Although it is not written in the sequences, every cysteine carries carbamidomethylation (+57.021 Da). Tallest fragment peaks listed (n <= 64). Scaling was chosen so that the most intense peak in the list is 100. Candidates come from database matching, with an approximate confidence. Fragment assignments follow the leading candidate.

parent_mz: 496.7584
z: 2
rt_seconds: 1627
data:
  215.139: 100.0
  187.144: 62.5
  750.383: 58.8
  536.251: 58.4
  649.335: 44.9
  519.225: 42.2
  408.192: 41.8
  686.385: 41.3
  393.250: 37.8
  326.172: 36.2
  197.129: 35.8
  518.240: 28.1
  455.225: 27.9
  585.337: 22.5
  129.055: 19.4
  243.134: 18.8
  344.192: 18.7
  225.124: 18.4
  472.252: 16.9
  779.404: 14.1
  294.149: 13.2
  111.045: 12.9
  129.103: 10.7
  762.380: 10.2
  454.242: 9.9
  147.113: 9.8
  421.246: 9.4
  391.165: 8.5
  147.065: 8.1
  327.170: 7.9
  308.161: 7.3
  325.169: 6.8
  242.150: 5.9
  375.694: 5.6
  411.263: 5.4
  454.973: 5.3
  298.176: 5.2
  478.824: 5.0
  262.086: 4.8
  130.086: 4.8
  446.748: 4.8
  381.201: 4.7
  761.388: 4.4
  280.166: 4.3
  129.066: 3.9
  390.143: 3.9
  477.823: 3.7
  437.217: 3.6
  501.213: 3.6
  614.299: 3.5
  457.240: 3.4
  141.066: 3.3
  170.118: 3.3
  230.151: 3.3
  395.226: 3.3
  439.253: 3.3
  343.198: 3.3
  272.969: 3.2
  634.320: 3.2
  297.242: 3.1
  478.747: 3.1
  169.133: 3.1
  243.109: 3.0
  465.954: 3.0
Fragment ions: 147.113 is y1 +K, 294.149 is y2 +M(ox), 408.192 is y3 +N, 536.251 is y4 +Q, 649.335 is y5 +L, 325.169 is y5^2+, 750.383 is y6 +T, 375.694 is y6^2+, 243.134 is b2 +EL, 129.103 is y1-18, 130.086 is y1-17, 230.151 is y2-64, 344.192 is y3-64, 391.165 is y3-17, 472.252 is y4-64, 518.240 is y4-18, 519.225 is y4-17, 585.337 is y5-64, 686.385 is y6-64, 225.124 is b2-18, 326.172 is b3-18, 439.253 is b4-18, 215.139 is a2, 242.150 is LQ internal, 243.109 is QN internal, 262.086 is NM(ox) internal, 343.198 is TLQ internal, 390.143 is QNM(ox) internal, 457.240 is TLQN internal
Candidate: ELTLQNM(ox)K (99%)
Modified residues: oxidation on M7
Formula: C41H73N11O15S
Calculated monoisotopic mass: 991.5008 Da
Intensity explained: 65%
Precursor neutral mass: 991.502 Da

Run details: The sample was taken from Homo sapiens. The peptides come from proteins digested with trypsin. Tandem mass spectra were obtained by HCD.